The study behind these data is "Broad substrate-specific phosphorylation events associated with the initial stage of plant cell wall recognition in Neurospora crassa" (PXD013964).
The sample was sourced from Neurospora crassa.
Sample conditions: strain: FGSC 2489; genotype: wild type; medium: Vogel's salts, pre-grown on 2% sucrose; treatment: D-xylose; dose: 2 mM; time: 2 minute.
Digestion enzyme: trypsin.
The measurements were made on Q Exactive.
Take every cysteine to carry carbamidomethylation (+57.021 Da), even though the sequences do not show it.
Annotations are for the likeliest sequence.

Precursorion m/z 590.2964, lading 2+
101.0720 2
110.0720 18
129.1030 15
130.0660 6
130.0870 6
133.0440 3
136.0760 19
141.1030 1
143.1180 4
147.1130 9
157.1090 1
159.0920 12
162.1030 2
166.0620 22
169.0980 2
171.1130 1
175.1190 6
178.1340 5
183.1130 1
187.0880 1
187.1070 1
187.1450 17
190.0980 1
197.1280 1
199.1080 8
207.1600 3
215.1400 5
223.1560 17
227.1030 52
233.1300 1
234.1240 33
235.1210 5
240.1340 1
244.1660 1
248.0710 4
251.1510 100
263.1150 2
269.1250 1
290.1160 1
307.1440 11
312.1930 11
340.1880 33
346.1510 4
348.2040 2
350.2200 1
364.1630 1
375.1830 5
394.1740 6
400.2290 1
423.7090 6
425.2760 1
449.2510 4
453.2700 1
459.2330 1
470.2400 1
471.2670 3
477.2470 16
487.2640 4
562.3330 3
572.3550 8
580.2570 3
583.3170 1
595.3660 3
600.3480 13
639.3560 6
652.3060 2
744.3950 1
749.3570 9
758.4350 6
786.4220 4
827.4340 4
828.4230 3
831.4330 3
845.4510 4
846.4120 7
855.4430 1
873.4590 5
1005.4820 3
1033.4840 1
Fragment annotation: 147.1130: y1, 307.1440: y2, 394.1740: y3, 580.2570: y4, 487.2640: b5, 600.3480: b6, 786.4220: b7, 873.4590: b8, 1033.4840: b9, 129.1030: y1-H2O, 130.0870: y1-NH3, 290.1160: y2-NH3, 1005.4820: y9-H2O, 470.2400: b5-NH3, 583.3170: b6-NH3, 855.4430: b8-H2O, 572.3550: a6, 758.4350: a7, 133.0440: C(cam) immonium, 159.0920: W immonium
Putative peptide: RSSVGIWSCK
Probability: 0.90
Calculated monoisotopic mass: 1178.5866 Da; Backbone bonds with an ion: 5 of 9; Protein match: 60S ribosomal protein L43 (NCU07562, Q7S1Z1); Residues: 49-58; Taxon: Neurospora crassa; Neutral mass: 1178.578 Da; Order not shown by the fragments: R1-G5